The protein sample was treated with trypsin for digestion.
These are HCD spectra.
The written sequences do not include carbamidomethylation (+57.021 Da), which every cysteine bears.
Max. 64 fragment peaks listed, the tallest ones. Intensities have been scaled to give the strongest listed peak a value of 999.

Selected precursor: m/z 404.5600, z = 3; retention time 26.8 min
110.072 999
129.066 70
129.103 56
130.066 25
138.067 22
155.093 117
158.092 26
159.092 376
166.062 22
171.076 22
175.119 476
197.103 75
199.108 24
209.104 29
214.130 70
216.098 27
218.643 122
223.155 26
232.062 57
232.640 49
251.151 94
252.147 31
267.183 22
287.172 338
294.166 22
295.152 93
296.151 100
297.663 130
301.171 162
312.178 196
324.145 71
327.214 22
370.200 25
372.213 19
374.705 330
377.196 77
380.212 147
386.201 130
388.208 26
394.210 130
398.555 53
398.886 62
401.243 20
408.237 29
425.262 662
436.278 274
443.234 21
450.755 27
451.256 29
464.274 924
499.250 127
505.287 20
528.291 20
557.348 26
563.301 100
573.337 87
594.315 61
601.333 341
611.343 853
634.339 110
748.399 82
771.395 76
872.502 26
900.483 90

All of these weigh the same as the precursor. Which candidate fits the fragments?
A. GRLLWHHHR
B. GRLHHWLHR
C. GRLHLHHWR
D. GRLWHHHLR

Option B: GRLHHWLHR. Match counts for b and y ions: 7 for A, 15 for B, 8 for C and 6 for D.

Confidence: firm
What each peak is: imm H = 110.072; b4 = 464.274; y4 = 611.343; y3 = 425.262; y1 = 175.119; imm W = 159.092; b5 = 601.333; y5++ = 374.705; a4 = 436.278; y2 = 312.178; b5++ = 301.171; b6++ = 394.210; y4-NH3++ = 297.663; internal-HW-CO = 296.151; internal-LH = 251.151; y2-NH3 = 295.152; a5 = 573.337; y5 = 748.399; b2-NH3 = 197.103; internal-HW = 324.145; b2 = 214.130; parent-NH3+++ = 398.886; y4-NH3 = 594.315; parent-H2O+++ = 398.555; b4++ = 232.640; b7++ M+1 = 451.256; y3-NH3 = 408.237; b7++ = 450.755; internal-LH-CO = 223.155; internal-LHH = 388.208; y1-NH3 = 158.092; b3 = 327.214; y2-H2O = 294.166; y6++ = 443.234